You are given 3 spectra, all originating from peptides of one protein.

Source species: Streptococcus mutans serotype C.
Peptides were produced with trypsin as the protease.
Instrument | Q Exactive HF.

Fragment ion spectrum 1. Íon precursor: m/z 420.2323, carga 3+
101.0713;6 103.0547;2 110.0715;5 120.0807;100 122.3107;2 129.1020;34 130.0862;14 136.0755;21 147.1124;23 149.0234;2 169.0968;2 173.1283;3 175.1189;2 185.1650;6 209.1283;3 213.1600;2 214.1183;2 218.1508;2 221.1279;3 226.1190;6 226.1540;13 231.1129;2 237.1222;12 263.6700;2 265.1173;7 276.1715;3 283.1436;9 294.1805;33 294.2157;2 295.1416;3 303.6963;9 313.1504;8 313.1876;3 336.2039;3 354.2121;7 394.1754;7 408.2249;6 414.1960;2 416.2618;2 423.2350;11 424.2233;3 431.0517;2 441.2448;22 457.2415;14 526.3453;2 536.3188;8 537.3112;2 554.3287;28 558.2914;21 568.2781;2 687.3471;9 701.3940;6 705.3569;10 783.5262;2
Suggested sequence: KPQSLFTYFK
Probability correct: 99%
Peak labels: 101.0713 [imm(Q)]; 120.0807 [imm(F)]; 129.1020 [y1-H2O]; 130.0862 [y1-NH3]; 136.0755 [imm(Y)]; 147.1124 [y1]; 169.0968 [b3-NH3++]; 209.1283 [b2-NH3]; 221.1279 [b4++]; 226.1190 [internal PQ]; 226.1540 [b2]; 237.1222 [internal TY-CO]; 265.1173 [internal TY]; 276.1715 [y2-H2O]; 294.1805 [y2]; 295.1416 [internal PQS-H2O]; 313.1504 [internal PQS]; 336.2039 [b3-H2O]; 354.2121 [b3]; 423.2350 [b4-H2O]; 424.2233 [b4-NH3]; 441.2448 [b4]; 457.2415 [y3]; 536.3188 [b5-H2O]; 554.3287 [b5]; 558.2914 [y4]; 687.3471 [y5-H2O]; 701.3940 [b6]; 705.3569 [y5]

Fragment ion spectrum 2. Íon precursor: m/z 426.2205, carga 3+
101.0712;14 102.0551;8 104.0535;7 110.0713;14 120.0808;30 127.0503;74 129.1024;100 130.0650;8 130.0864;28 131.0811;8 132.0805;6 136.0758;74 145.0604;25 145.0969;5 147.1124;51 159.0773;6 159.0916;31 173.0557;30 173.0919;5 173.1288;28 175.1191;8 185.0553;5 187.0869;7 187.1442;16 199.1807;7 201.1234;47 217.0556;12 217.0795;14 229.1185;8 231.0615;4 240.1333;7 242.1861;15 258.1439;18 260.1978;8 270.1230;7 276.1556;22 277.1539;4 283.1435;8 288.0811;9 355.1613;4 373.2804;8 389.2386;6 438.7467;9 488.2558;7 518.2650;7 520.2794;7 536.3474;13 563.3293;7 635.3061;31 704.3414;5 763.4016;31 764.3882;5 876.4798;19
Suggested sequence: GDDILKDMIEK
Probability correct: 99%
Peak labels: 102.0551 [imm(E)]; 104.0535 [imm(M)]; 129.1024 [y1-H2O]; 130.0864 [y1-NH3]; 145.0604 [a2]; 147.1124 [y1]; 173.0557 [b2]; 258.1439 [y2-H2O]; 276.1556 [y2]; 288.0811 [b3]; 389.2386 [y3]; 438.7467 [y7++]; 488.2558 [internal LKDM]; 520.2794 [y4]; 635.3061 [y5]; 763.4016 [y6]; 876.4798 [y7]

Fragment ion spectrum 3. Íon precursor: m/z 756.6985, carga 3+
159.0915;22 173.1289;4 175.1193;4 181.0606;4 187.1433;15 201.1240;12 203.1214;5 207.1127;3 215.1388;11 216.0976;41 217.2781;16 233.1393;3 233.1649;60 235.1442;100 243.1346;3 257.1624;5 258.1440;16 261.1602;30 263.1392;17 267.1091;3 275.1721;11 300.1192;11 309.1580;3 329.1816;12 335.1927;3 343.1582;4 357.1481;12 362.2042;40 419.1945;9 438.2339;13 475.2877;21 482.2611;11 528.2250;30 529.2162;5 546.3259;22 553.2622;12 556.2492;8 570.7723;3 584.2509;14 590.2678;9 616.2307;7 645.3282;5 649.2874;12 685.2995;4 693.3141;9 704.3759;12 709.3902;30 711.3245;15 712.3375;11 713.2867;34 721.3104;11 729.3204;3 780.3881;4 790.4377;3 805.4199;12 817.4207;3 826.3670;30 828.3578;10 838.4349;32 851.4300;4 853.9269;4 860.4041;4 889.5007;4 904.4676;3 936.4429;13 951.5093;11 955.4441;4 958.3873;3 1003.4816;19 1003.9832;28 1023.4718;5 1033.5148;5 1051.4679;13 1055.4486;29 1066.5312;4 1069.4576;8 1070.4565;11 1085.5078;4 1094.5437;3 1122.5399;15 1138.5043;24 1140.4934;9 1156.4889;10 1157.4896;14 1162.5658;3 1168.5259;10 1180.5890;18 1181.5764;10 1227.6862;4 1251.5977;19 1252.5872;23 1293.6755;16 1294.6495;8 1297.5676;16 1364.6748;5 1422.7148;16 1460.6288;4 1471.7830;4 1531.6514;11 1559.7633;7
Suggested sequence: VYPSDFHEINDIEYALSQK
Probability correct: 99%
Peak labels: 235.1442 [a2]; 257.1624 [y2-H2O]; 258.1440 [y2-NH3]; 263.1392 [b2]; 275.1721 [y2]; 300.1192 [internal PSD]; 329.1816 [internal LSQ]; 362.2042 [y3]; 475.2877 [y4]; 546.3259 [y5]; 584.2509 [internal PSDFH]; 709.3902 [y6]; 713.2867 [internal PSDFHE]; 780.3881 [y13++]; 838.4349 [y7]; 853.9269 [y14++]; 951.5093 [y8]; 1003.4816 [y17++]; 1003.9832 [y17++ isotope]; 1066.5312 [y9]; 1162.5658 [y10-H2O]; 1180.5890 [y10]; 1293.6755 [y11]; 1422.7148 [y12]; 1559.7633 [y13]

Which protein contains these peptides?
Glutamate synthase large subunit (gltB, A0AAX1K0V6).